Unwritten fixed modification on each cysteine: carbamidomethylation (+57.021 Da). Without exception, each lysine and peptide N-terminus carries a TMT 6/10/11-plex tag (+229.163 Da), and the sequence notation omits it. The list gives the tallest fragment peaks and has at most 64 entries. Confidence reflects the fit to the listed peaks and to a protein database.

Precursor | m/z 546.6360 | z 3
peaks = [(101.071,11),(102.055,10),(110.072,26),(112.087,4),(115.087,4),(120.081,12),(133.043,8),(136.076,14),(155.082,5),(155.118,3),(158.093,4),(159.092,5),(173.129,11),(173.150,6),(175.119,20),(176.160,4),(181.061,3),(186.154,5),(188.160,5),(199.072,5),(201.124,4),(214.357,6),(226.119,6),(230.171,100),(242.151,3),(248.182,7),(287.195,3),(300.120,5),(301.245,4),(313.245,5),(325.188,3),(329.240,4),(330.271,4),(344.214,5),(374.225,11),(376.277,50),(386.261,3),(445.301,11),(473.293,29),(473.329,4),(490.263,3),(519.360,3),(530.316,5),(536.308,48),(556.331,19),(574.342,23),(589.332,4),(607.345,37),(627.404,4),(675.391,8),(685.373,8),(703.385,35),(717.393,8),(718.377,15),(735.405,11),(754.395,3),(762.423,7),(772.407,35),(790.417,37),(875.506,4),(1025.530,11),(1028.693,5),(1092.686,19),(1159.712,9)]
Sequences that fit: {"GSVTESLQACK": 0.75, "GSVTESIQACK": 0.25}
Mass alone cannot separate the I and L versions.
Precursor neutral mass: 1636.886 Da
Fragment assignments (top candidate): y1 376.277, y2 536.308, y3 607.345, y4 735.405, b1 287.195, b2 374.225, b3 473.293, b4 574.342, b5 703.385, b6 790.417, y3-H2O 589.332, y4-H2O 717.393, y4-NH3 718.377, b4-H2O 556.331, b5-H2O 685.373, b6-H2O 772.407, a3 445.301, a5 675.391, a6 762.423, int(VT-CO) 173.129, int(VT) 201.124, int(LQ) 242.151, Q immonium 101.071, E immonium 102.055, C(cam) immonium 133.043, cleaved tag 230.171

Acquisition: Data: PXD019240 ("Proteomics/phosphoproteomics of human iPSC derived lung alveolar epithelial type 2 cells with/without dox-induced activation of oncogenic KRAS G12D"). The origin of the sample is Homo sapiens. Experimental condition: strain: iPSC line with NKX2-1 GFP and SFTPC tdTomato reporters; material: iPSC-derived alveolar epithelial type 2 cells; genotype: doxycycline-inducible KRAS G12D in AAVS1; extract: whole proteome; tmt mix: doxycycline vs vehicle. The protein sample was treated with trypsin for digestion. Measured on Q Exactive HF-X. Fragment peaks have been charge-reduced to 1+ wherever their charge could be determined.